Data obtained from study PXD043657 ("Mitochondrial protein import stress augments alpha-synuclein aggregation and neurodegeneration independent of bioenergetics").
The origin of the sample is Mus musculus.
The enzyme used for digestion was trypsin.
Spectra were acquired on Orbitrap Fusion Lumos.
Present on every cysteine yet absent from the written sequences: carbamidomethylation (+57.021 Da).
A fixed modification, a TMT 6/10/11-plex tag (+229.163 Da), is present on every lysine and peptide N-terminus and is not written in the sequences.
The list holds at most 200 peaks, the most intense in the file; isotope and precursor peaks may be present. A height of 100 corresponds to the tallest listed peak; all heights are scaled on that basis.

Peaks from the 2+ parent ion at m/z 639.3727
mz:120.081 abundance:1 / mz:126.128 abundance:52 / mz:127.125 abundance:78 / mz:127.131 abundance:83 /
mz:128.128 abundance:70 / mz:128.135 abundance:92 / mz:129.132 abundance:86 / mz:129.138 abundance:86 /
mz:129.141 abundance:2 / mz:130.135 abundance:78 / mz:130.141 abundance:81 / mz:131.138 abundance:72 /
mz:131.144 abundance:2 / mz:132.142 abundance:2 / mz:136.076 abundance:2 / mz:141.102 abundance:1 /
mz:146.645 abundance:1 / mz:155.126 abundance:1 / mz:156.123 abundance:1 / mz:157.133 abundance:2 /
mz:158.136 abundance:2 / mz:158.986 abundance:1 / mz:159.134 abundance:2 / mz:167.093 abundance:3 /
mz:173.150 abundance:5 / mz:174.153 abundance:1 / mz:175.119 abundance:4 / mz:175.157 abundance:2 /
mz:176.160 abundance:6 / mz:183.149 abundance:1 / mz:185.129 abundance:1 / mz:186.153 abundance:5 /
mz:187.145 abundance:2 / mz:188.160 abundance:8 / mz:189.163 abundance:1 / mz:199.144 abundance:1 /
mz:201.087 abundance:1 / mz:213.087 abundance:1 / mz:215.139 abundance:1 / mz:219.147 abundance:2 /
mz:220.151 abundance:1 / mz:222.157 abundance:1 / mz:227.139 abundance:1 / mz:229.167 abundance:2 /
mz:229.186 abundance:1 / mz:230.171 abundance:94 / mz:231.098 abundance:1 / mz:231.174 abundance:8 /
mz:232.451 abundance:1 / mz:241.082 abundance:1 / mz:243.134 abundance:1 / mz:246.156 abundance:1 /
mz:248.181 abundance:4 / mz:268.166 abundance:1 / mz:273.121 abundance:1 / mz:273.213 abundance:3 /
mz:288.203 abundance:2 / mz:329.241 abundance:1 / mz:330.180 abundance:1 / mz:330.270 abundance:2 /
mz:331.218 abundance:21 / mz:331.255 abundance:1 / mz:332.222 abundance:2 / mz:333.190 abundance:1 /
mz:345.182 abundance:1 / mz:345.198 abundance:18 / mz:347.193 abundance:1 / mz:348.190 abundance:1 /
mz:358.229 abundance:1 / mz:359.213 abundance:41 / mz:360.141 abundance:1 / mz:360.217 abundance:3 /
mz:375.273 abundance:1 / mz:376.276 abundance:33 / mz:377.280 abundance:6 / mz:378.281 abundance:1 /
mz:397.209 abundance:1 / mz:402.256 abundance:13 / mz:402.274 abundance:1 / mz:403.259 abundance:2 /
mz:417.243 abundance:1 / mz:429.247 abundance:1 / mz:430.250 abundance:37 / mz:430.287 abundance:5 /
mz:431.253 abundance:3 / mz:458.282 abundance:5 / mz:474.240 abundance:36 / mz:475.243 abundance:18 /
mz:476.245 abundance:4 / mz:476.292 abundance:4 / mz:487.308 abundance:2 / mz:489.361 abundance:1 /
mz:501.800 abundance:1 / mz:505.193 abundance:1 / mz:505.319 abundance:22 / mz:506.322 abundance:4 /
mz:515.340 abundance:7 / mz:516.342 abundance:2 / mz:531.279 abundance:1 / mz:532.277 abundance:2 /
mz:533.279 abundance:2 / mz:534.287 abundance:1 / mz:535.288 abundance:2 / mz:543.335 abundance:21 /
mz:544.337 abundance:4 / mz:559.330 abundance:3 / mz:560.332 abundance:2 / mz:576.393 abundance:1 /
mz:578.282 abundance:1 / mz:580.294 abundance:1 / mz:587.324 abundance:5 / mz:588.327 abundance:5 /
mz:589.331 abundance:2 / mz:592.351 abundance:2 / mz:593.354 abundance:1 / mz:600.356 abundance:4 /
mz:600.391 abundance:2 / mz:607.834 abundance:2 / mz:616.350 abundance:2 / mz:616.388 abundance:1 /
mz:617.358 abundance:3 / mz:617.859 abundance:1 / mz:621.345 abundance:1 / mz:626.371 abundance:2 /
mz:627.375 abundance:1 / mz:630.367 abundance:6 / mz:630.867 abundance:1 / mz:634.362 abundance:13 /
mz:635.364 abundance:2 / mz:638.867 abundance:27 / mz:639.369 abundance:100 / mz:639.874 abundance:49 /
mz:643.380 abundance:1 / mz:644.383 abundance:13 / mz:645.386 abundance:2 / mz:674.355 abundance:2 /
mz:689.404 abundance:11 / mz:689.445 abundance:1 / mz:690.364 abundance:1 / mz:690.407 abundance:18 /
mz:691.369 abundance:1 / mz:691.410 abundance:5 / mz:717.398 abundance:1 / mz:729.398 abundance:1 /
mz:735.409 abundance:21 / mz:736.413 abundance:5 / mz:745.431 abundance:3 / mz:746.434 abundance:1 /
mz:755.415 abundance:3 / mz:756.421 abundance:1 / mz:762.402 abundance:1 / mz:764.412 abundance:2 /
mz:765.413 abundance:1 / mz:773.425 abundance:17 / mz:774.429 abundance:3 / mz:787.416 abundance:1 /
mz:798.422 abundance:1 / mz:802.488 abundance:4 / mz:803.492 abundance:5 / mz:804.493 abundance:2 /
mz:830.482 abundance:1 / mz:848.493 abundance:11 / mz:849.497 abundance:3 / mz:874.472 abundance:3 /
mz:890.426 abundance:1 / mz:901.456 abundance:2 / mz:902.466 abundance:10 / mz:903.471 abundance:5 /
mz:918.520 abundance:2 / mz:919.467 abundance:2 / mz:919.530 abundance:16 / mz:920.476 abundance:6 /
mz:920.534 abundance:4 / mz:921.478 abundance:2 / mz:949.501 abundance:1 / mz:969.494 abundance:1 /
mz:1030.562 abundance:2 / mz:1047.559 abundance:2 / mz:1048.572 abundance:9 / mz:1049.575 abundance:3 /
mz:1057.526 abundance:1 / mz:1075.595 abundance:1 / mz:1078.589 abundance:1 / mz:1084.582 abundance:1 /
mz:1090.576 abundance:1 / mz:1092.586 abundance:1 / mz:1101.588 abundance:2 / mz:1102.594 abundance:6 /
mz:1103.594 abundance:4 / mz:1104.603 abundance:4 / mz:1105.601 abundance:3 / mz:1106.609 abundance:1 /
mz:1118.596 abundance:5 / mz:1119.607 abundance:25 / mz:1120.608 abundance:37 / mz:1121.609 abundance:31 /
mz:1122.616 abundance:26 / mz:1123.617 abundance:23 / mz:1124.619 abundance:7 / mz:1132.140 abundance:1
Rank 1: EALTEEK (99%)
Molecular formula: C50[13C]8H98N10[15N]2O19; Calculated monoisotopic mass: 1276.7280 Da; Error: +2.2 ppm; Taxon: Mus musculus; Neutral mass: 1276.731 Da; Residues the ladder does not order: none
Ions assigned:
precursor(2+) 639.37
cleaved tag 230.17
reporter 128.14
reporter 129.14
reporter 129.13
reporter 127.13
reporter 130.14
reporter 130.14
reporter 127.13
reporter 131.14
reporter 128.13
reporter 126.13
precursor(2+) 13C 639.87
b1 359.21
b2 430.25
y1 376.28
y2 505.32
b3 543.34
y4 735.41
a1 331.22
b5 773.43
y6 919.53
y3 634.36
b4 644.38
a2 402.26
y5 848.49
b6 902.47
cleaved tag 13C 231.17
a3 515.34
y1 13C 377.28
precursor-H2O(2+) 630.37
y4 13C 736.41
b6 13C 903.47
y6 13C 920.53
b3 13C 544.34
y2 13C 506.32
a5 745.43
b2 13C 431.25
b5 13C 774.43
b5-H2O 755.42
y5 13C 849.50
a6 874.47
b1 13C 360.22
a2 13C 403.26
b4 13C 645.39
y3 13C 635.36
reporter 131.14
a1 13C 332.22
b4-H2O 626.37
reporter 13C 132.14
a3 13C 516.34
int. LT-CO 187.15
reporter 129.14
int. AL-CO 157.13
y2-H2O 487.31
y3-H2O 616.35
int. TEE 360.14
a5 13C 746.43
int. LT 215.14
int. AL 185.13
a4 616.39
int. TE 231.10
precursor-H2O(2+) 13C 630.87
b4-H2O 13C 627.38
b5-H2O 13C 756.42
y5-H2O 830.48
y4-H2O 717.40
int. TE-H2O 213.09
y1 13C2 378.28
Likely interfering peptide: EDIPSEK [z=2] - b2 474.24, b3 587.32, y3 592.35, y4 689.40, y5 802.49